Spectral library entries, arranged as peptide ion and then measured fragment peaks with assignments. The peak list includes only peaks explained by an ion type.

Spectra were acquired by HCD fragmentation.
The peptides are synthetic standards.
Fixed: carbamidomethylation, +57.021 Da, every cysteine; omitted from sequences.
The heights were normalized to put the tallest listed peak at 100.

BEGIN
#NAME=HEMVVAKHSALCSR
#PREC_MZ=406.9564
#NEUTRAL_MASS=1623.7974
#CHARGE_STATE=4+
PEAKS
830.396|17% (y7), 693.335|46% (y6), 606.303|17% (y5), 596.286|5% (b5), 535.266|25% (y4), 497.217|29% (b4),
469.221|11% (a4), 457.738|9% (b8-H2O^2), 422.182|52% (y3), 415.701|20% (y7^2), 405.155|13% (y3-NH3), 398.149|37% (b3),
380.139|61% (b3-H2O), 267.109|62% (b2), 262.151|19% (y2), 249.098|12% (b2-H2O), 245.124|7% (y2-NH3), 239.114|20% (a2),
225.098|11% (internal-HS), 200.140|6% (internal-AK), 175.119|27% (y1), 159.077|8% (internal-SA), 158.092|8% (y1-NH3), 141.066|5% (internal-SA-H2O),
133.043|10% (imm. C(cam)), 112.087|5% (imm. R-NH3), 110.071|100% (imm. H)
END
ID confidence: secure, 99%

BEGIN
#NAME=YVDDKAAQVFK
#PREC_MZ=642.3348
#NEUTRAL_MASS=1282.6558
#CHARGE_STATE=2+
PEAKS
1137.563|7% (b10), 1120.603|3% (y10), 1021.533|60% (y9), 1003.525|3% (y9-H2O), 990.491|15% (b9), 906.506|15% (y8),
891.420|9% (b8), 791.481|16% (y7), 763.365|5% (b7), 692.327|7% (b6), 663.384|35% (y6), 633.827|15% (parent-NH3^2),
633.331|13% (parent-H2O^2), 621.288|6% (b5), 592.346|16% (y5), 560.804|39% (y10^2), 521.310|7% (y4), 511.270|74% (y9^2),
502.758|3% (y9-NH3^2), 495.750|5% (b9^2), 493.194|13% (b4), 453.756|17% (y8^2), 446.215|5% (b8^2), 396.242|5% (y7^2),
393.250|10% (y3), 378.167|16% (b3), 359.156|5% (internal-DDK), 294.181|39% (y2), 276.171|5% (y2-H2O), 263.139|39% (b2),
235.144|100% (a2), 147.113|22% (y1), 136.076|35% (imm. Y), 130.086|7% (y1-NH3), 129.102|19% (y1-H2O), 120.081|11% (imm. F)
END
ID confidence: secure, 99%

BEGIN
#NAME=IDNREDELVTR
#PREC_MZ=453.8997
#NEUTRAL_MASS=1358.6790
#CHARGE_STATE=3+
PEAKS
872.376|15% (b7), 861.433|9% (y7), 844.384|6% (a7), 743.334|11% (b6), 732.395|9% (y6), 623.805|66% (y10^2),
617.363|21% (y5), 615.296|12% (y10-NH3^2), 614.800|9% (y10-H2O^2), 599.351|8% (y5-H2O), 593.295|4% (b10^2), 566.292|100% (y9^2),
557.781|20% (y9-NH3^2), 557.287|9% (y9-H2O^2), 515.221|25% (internal-DNRE), 509.271|4% (y8^2), 500.757|4% (y8-NH3^2), 488.319|29% (y4),
386.178|5% (internal-DNR), 375.235|44% (y3), 358.212|4% (y3-NH3), 276.167|29% (y2), 259.140|23% (y2-NH3), 229.118|5% (b2),
201.123|12% (a2), 175.119|46% (y1), 158.093|10% (y1-NH3), 112.087|5% (imm. R-NH3)
END
ID confidence: secure, 99%

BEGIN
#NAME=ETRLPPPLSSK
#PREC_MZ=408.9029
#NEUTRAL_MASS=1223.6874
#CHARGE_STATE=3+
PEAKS
628.366|33% (y6), 610.355|4% (y6-H2O), 597.336|6% (b5), 531.314|86% (y5), 513.303|10% (y5-H2O), 500.282|100% (b4),
482.272|87% (b4-H2O), 472.288|19% (a4), 434.261|21% (y4), 387.198|33% (b3), 385.209|5% (internal-PLSS), 371.242|4% (internal-TRL),
369.188|32% (b3-H2O), 347.698|9% (b6^2), 321.177|46% (y3), 314.686|5% (y6^2), 303.166|6% (y3-H2O), 299.171|42% (b5^2),
298.176|11% (internal-PLS), 290.166|8% (b5-H2O^2), 250.645|6% (b4^2), 234.145|14% (y2), 216.134|4% (y2-H2O), 211.144|12% (internal-LP),
183.149|11% (internal-LP-CO), 147.113|16% (y1), 130.086|9% (y1-NH3), 129.102|18% (y1-H2O)
END
ID confidence: secure, 99%

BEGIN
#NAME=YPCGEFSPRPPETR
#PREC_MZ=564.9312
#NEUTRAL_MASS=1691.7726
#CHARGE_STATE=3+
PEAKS
765.362|38% (y13^2), 716.836|100% (y12^2), 708.327|5% (y12-NH3^2), 707.831|3% (y12-H2O^2), 636.820|56% (y11^2), 608.311|6% (y10^2),
599.314|11% (y5), 559.253|2% (parent-NH3^3), 543.788|17% (y9^2), 510.577|87% (y13^3), 478.228|3% (y12^3), 470.254|5% (y8^2),
444.155|3% (internal-PCGE), 426.738|5% (y7^2), 421.154|4% (b3), 347.102|3% (internal-CGE), 276.167|27% (y2), 261.123|4% (b2),
258.091|8% (internal-PC), 233.129|11% (a2), 230.096|7% (internal-PC-CO), 175.119|6% (y1), 136.076|35% (imm. Y), 133.043|4% (imm. C(cam)),
120.081|3% (imm. F)
END
ID confidence: secure, 99%